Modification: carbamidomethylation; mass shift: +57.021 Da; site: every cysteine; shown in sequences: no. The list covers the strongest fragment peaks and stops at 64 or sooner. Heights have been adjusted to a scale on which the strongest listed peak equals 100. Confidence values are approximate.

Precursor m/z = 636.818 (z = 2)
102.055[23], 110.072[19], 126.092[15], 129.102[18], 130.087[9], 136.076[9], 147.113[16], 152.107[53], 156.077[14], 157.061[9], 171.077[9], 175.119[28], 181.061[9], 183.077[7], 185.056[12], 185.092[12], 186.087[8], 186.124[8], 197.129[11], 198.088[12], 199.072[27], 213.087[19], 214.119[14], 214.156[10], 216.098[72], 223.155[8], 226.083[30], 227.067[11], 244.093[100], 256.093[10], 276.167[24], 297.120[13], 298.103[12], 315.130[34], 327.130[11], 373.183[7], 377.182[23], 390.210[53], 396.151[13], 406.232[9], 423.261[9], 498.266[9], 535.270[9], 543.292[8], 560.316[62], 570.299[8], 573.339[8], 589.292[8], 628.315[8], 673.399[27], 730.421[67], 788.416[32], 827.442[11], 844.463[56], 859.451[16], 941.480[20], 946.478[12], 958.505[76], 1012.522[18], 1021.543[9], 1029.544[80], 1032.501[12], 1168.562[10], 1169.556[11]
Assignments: 175.119 is y1, 276.167 is y2, 390.210 is y3, 560.316 is y4, 673.399 is y5, 730.421 is y6, 844.463 is y7, 958.505 is y8, 1029.544 is y9, 244.093 is b2, 315.130 is b3, 373.183 is y3-NH3, 543.292 is y4-NH3, 827.442 is y7-NH3, 941.480 is y8-NH3, 1012.522 is y9-NH3, 226.083 is b2-H2O, 227.067 is b2-NH3, 297.120 is b3-H2O, 298.103 is b3-NH3, 216.098 is a2, 186.087 is int. AN, 102.055 is Imm-E, 126.092 is Imm-K(ac)-NH3
Best hit: NEANNGLK[Acetyl]NTR, 90%
Formula: C50H85N19O20 | Monoisotopic mass: 1271.6218 Da | Backbone bonds with an ion: 9 of 10 | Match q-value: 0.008 | Organism: Escherichia coli | Neutral mass: 1271.621 Da | Stretches of unproven order: N1-E2

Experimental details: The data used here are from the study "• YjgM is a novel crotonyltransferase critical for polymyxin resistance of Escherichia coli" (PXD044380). Sample: Escherichia coli. Sample conditions: material: whole-cell protein; genotype: wild type; extract: crotonyl-lysine peptide enrichment. Peptides were generated by digestion with trypsin. The instrument in this experiment was Q Exactive; ions were fragmented by HCD.